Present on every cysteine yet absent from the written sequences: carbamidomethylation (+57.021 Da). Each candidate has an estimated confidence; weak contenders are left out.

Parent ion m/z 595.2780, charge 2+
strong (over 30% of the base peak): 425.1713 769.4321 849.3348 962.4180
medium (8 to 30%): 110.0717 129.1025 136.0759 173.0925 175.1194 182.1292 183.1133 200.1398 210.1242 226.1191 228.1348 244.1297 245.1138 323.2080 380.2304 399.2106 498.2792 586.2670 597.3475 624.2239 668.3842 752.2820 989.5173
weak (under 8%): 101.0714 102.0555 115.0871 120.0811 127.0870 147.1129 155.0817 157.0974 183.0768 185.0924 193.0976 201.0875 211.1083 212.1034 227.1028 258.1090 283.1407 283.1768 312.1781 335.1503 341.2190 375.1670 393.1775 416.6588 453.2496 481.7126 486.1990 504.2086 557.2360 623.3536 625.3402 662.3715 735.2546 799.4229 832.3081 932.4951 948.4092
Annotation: y1 at 175.1194, y2 at 335.1503, y4 at 624.2239, y5 at 752.2820, y6 at 849.3348, y6²⁺ at 425.1713, y7 at 962.4180, y7²⁺ at 481.7126, b2 at 228.1348, b3 at 341.2190, y5-NH3 at 735.2546, y6-NH3 at 832.3081, y6-NH3²⁺ at 416.6588, b2-H2O at 210.1242, b2-NH3 at 211.1083, b3-H2O at 323.2080, a1 at 101.0714, a2 at 200.1398, precursor-H2O²⁺ at 586.2670, internal-PQ at 226.1191, immonium E at 102.0555
ID: QVLPQCECR
How sure: 99%
Mods: only the fixed ones | Backbone bonds with an ion: 6 of 8 | Order taken from the database: Q1-V2, C6-E7

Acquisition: organism=Homo sapiens. Conditions of this sample: material: stimulated saliva; extract: LysC and trypsin digest; method: nano-LC C18 reversed phase, Q Exactive HF, top12 DDA HCD. Dissociation method: HCD.